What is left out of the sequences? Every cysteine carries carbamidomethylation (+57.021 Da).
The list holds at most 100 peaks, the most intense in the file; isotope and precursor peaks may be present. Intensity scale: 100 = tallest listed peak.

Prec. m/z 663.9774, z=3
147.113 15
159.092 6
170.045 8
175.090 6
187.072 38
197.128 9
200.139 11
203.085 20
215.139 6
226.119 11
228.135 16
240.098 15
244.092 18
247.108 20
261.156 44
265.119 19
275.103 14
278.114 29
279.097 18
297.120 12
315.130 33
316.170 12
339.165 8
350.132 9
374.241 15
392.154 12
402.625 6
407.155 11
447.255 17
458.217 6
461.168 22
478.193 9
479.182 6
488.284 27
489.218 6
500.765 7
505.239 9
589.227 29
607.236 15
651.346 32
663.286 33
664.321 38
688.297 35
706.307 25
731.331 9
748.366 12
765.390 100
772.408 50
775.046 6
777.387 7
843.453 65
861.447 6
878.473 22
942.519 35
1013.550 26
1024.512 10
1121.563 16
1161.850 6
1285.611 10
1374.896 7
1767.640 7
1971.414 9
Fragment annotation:
147.113	y1
261.156	y2
374.241	y3
488.284	y4
651.346	y5
765.390	y6
878.473	y7
1121.563	y9
350.132	b3
479.182	b4
607.236	b5
706.307	b6
748.366	y6-NH3
861.447	y7-NH3
275.103	b2-H2O
461.168	b4-H2O
589.227	b5-H2O
688.297	b6-H2O
265.119	a2
187.072	int(GE)
200.139	int(QV-CO)
228.135	int(QV)
244.092	int(DQ)
278.114	int(NY)
279.097	int(YD)
297.120	int(GEQ-H2O)
315.130	int(GEQ)
392.154	int(NYN)
407.155	int(YDQ)
478.193	int(YGEQ)
505.239	int(LNYN)
Peptide matches:
#1 EYGEQVYDQLNYNLNK: 99%
Formula: C88H128N22O31; Calculated mass: 1988.9116 Da; Error: -0.6 ppm; Intensity explained: 59%; Bond coverage: 12 of 15; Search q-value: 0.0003; Protein match: Subtilase family protein (SAMN05444388_101751, A0A1M5H8U8); Species: Flavobacterium johnsoniae; Measured neutral mass: 1988.910 Da; Order taken from the database: E1-G3, D8-Q9

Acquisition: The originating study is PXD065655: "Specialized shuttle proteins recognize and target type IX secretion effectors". The sample under study is from Flavobacterium johnsoniae. Recorded for this sample: strain: CJ1827 (streptomycin-resistant derivative of ATCC 17061); material: cell lysate; medium: Casitone Yeast Extract (CYE); extract: anti-GFP co-immunoprecipitation after DSSO cross-linking. Proteins were cut into peptides with trypsin. For these measurements the instrument was Q Exactive Plus. The peak lists were processed by MaxQuant, which moves fragments of known charge to their 1+ m/z.